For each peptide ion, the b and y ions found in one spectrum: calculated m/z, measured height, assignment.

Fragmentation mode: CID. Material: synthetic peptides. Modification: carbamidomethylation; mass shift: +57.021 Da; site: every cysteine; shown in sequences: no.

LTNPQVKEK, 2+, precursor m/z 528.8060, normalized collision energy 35
215.139 : 9 b2
276.155 : 9 y2
329.182 : 6 b3
364.719 : 9 y6(2+)
391.232 : 6 b7(2+)
404.250 : 17 y3
421.740 : 72 y7(2+)
455.753 : 9 b8(2+)
472.264 : 40 y8(2+)
503.319 : 30 y4
554.293 : 4 b5
631.377 : 4 y5
653.362 : 11 b6
728.430 : 100 y6
781.457 : 4 b7
842.473 : 36 y7
910.499 : 15 b8
943.521 : 4 y8

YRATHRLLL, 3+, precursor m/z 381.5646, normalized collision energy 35
132.102 : 6 y1
245.186 : 3 y2
246.632 : 1 b4(2+)
315.161 : 4 b5(2+)
326.219 : 6 y5(2+)
358.270 : 1 y3
393.212 : 23 b6(2+)
449.754 : 33 b7(2+)
490.312 : 1 y8(2+)
492.257 : 28 b4
506.296 : 100 b8(2+)
514.371 : 9 y4
651.430 : 2 y5

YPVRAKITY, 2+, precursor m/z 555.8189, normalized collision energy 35
182.081 : 10 y1
261.123 : 4 b2
283.129 : 35 y2
358.216 : 3 b6(2+)
360.192 : 2 b3
396.213 : 3 y3
414.758 : 16 b7(2+)
425.761 : 4 y7(2+)
465.282 : 100 b8(2+)
474.287 : 56 y8(2+)
516.293 : 7 b4
524.308 : 4 y4
587.330 : 4 b5
595.345 : 4 y5
715.425 : 35 b6
751.446 : 6 y6
828.509 : 54 b7
850.515 : 8 y7
929.557 : 6 b8
947.567 : 6 y8

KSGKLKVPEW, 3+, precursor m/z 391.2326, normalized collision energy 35
205.097 : 38 y1
371.253 : 4 b7(2+)
401.251 : 3 b4
419.779 : 3 b8(2+)
431.193 : 5 y3
484.300 : 100 b9(2+)
514.335 : 2 b5
522.298 : 16 y9(2+)
530.261 : 2 y4
658.356 : 1 y5
741.498 : 1 b7

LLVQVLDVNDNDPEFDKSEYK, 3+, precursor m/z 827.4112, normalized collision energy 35
310.176 : 2 y2
326.244 : 4 b3
327.676 : 3 y5(2+)
454.302 : 4 b4
458.724 : 1 y7(2+)
526.251 : 2 y4
553.371 : 11 b5
571.772 : 16 y9(2+)
654.346 : 2 y5
666.455 : 6 b6
686.307 : 3 y11(2+)
743.820 : 3 y12(2+)
769.373 : 1 y6
781.482 : 4 b7
800.842 : 19 y13(2+)
850.376 : 14 y14(2+)
880.550 : 3 b8
907.889 : 45 y15(2+)
916.441 : 1 y7
964.431 : 100 y16(2+)
1013.966 : 66 y17(2+)
1077.995 : 52 y18(2+)
1086.029 : 2 b19(2+)
1109.620 : 2 b10
1127.529 : 69 y19(2+)
1142.536 : 8 y9
1184.071 : 3 y20(2+)
1338.690 : 3 b12

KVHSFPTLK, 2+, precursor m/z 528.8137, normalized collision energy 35
228.171 : 5 b2
260.197 : 2 y2
361.245 : 1 y3
365.230 : 9 b3
399.219 : 2 b7(2+)
415.232 : 100 y7(2+)
452.262 : 4 b4
455.761 : 23 b8(2+)
458.297 : 12 y4
464.766 : 42 y8(2+)
599.330 : 7 b5
605.366 : 10 y5
692.398 : 38 y6
696.383 : 1 b6
797.430 : 4 b7
829.457 : 42 y7
910.515 : 19 b8
928.525 : 16 y8

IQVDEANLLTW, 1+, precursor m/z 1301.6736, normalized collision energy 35
456.245 : 3 b4
585.288 : 2 b5
646.356 : 3 y5
656.325 : 12 b6
717.393 : 4 y6
770.368 : 13 b7
846.436 : 4 y7
883.452 : 71 b8
961.463 : 18 y8
996.536 : 100 b9
1060.531 : 3 y9
1097.584 : 75 b10

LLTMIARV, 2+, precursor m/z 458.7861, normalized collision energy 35
227.175 : 35 b2
274.187 : 7 y2
328.223 : 15 b3
345.224 : 33 y3
400.247 : 31 b7(2+)
402.244 : 3 y7(2+)
572.348 : 12 b5
589.349 : 16 y5
643.385 : 5 b6
690.397 : 100 y6
799.486 : 11 b7
803.481 : 2 y7